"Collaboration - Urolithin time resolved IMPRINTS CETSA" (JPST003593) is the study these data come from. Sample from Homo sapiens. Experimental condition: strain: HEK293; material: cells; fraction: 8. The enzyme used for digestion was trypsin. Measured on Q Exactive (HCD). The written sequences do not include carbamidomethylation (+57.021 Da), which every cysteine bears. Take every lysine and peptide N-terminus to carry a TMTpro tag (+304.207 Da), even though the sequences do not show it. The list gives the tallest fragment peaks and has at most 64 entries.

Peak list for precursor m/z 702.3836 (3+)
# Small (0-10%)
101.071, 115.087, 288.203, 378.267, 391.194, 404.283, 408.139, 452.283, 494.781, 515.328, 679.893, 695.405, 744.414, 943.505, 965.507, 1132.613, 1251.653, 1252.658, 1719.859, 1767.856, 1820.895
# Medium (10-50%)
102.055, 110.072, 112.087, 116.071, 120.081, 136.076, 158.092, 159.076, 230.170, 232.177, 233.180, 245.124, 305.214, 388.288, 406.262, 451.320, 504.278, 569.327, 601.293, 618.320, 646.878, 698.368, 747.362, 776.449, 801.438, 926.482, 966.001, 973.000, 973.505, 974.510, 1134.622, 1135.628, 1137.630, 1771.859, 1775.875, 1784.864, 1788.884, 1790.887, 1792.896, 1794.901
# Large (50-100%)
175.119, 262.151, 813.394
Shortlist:
1) TYEDIKENLESR 0.99
Modified residues: only the fixed ones | Monoisotopic mass: 2104.1297 Da | Mass error: -0.4 ppm | Share of listed intensity explained: 47% | Bond coverage: 11 of 11 | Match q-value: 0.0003 | Order taken from the database: none
Peak identities: 175.119 (y1+), 262.151 (y2+), 391.194 (y3+), 504.278 (y4+), 618.320 (y5+), 747.362 (y6+), 646.878 (y8++), 406.262 (b1+), 569.327 (b2+), 698.368 (b3+), 813.394 (b4+), 926.482 (b5+), 679.893 (b6++), 744.414 (b7++), 801.438 (b8++), 158.092 (y1-NH3+), 245.124 (y2-NH3+), 601.293 (y5-NH3+), 378.267 (a1+), 408.139 (int. YED), 102.055 (immonium E), 112.087 (immonium R-NH3), 136.076 (immonium Y), 305.214 (cleaved tag)